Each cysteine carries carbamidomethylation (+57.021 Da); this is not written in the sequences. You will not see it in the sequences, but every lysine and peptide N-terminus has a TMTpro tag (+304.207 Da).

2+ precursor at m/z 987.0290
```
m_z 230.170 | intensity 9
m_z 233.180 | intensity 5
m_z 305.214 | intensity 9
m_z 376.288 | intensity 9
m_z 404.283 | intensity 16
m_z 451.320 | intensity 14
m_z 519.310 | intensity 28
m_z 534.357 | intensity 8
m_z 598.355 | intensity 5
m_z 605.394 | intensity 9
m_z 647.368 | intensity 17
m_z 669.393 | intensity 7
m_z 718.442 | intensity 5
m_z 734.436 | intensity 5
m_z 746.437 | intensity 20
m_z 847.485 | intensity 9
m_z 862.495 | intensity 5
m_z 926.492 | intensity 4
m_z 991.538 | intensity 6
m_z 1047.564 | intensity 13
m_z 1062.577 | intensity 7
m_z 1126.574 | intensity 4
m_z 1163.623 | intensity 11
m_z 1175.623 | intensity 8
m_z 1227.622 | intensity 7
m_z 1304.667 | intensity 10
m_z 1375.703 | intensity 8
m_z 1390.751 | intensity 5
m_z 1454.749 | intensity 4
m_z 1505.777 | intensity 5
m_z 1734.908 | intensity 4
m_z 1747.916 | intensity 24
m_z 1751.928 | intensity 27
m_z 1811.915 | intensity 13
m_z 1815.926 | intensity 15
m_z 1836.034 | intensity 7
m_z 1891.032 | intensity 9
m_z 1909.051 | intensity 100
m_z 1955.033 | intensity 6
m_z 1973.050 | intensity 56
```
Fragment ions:
451.32: y1 +K
598.36: y2 +M(+15.99)
669.39: y3 +A
926.49: y5 +QE
1126.57: y7 +AE
1227.62: y8 +T
1454.75: y10 +QV
404.28: b1 +V
519.31: b2 +D
647.37: b3 +Q
746.44: b4 +V
847.49: b5 +T
1047.56: b7 +AE
1175.62: b8 +Q
1304.67: b9 +E
1375.70: b10 +A
534.36: y2-CH4SO
605.39: y3-CH4SO
734.44: y4-CH4SO
862.50: y5-CH4SO
991.54: y6-CH4SO
1062.58: y7-CH4SO
1163.62: y8-CH4SO
1390.75: y10-CH4SO
1505.78: y11-CH4SO
376.29: a1
718.44: a4
1973.05: precursor
305.21: tag ion
Ranking:
* VDQVTAEQEAM(+15.99)K: near certain, 99%
Formula: C71[13C]14H143N17[15N]4O29S; Calculated mass: 1972.0432 Da; Error: +0.1 ppm; Intensity explained: 59%; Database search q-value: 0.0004; Species: Python bivittatus; Observed mass: 1972.043 Da; Order taken from the database: A6-E7

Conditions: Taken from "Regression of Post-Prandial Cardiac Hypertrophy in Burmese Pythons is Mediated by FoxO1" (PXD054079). Source organism: Python bivittatus. The sample: material: heart ventricle tissue; mixed: pooled feeding timepoints (TMT multiplex). Proteins were subjected to digestion with trypsin. Acquired on Q Exactive HF-X. Fragment m/z values are singly charged equivalents where a charge could be assigned, and as recorded otherwise.